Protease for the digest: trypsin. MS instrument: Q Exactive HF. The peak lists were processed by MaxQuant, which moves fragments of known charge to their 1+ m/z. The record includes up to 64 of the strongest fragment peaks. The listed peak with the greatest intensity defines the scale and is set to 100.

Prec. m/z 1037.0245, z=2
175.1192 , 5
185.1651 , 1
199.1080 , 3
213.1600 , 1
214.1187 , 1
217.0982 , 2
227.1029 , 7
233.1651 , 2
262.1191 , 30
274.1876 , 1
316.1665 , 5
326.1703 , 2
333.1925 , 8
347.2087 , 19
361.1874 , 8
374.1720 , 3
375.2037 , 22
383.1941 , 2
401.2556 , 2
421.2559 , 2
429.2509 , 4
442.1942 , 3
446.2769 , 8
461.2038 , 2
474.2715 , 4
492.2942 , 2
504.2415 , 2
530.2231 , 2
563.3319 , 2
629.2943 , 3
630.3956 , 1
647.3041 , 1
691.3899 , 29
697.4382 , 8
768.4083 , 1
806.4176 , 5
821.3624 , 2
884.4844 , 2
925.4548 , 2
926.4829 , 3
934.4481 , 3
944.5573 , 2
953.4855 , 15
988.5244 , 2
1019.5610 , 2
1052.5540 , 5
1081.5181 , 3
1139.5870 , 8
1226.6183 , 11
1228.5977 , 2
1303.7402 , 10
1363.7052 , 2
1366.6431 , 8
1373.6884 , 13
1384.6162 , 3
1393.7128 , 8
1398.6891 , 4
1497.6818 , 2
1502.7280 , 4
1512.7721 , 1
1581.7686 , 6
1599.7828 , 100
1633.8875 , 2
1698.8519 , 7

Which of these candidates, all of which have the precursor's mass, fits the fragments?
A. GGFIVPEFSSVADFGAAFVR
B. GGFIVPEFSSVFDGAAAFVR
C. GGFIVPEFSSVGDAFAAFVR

Pick B, GGFIVPEFSSVFDGAAAFVR. The b and y ion matches total 17 for A, 19 for B and 17 for C.

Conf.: 99%
Fragment annotation: 1599.78 [y15], 262.12 [b3], 691.39 [y7], 375.20 [b4], 347.21 [a4], 953.49 [y9], 1373.69 [y13], 1226.62 [y12], 446.28 [a5], 1139.59 [y11], 361.19 [AAAF internal], 227.10 [PE internal], 1698.85 [y16], 1581.77 [b16], 806.42 [y8], 1052.55 [y10], 175.12 [y1], 1502.73 [y14], 474.27 [b5], 374.17 [PEF internal], 199.11 [PE-CO internal], 461.20 [PEFS internal], 563.33 [y5], 492.29 [y4], 421.26 [y3], 326.17 [VPE internal], 214.12 [AAA internal], 185.17 [IV-CO internal], 647.30 [PEFSSV internal], 213.16 [IV internal], 274.19 [y2]